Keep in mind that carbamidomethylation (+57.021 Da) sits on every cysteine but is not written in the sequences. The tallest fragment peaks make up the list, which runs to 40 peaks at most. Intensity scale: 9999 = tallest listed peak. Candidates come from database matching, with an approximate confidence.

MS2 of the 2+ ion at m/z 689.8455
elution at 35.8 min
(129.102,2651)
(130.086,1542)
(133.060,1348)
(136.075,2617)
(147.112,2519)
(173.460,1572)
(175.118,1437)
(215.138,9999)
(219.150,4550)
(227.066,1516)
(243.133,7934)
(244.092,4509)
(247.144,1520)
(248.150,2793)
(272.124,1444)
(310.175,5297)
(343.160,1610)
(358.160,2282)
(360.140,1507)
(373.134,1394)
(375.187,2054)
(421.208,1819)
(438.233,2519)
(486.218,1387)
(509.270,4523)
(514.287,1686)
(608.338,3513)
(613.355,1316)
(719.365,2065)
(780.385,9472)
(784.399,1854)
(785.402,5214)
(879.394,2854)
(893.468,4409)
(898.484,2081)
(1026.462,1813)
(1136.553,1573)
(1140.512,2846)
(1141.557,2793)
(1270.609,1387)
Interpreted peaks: 129.102 = y1-H2O | 130.086 = y1-NH3 | 136.075 = imm(Y) | 147.112 = y1 | 215.138 = a2 | 243.133 = b2 | 244.092 = internal-DQ | 272.124 = internal-GDV | 310.175 = y2 | 343.160 = internal-GDVA | 358.160 = b3 | 373.134 = internal-EDQ | 421.208 = y3-NH3 | 438.233 = y3 | 486.218 = b4 | 509.270 = y4 | 608.338 = y5 | 780.385 = y7 | 893.468 = y8 | 1136.553 = y10
ID: IEDQLGDVAQYK [high]
Modified residues: none; Formula: C60H95N15O22; Calculated monoisotopic mass: 1377.6776 Da; Matched intensity: 62%; Bonds covered: 9 of 11; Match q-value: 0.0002; Residues the ladder does not order: I1-E2, G6-D7

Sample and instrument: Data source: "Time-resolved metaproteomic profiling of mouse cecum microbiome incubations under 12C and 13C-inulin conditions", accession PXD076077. The digest was prepared with trypsin. Peptides were fragmented with HCD and the spectra were recorded on Orbitrap Fusion.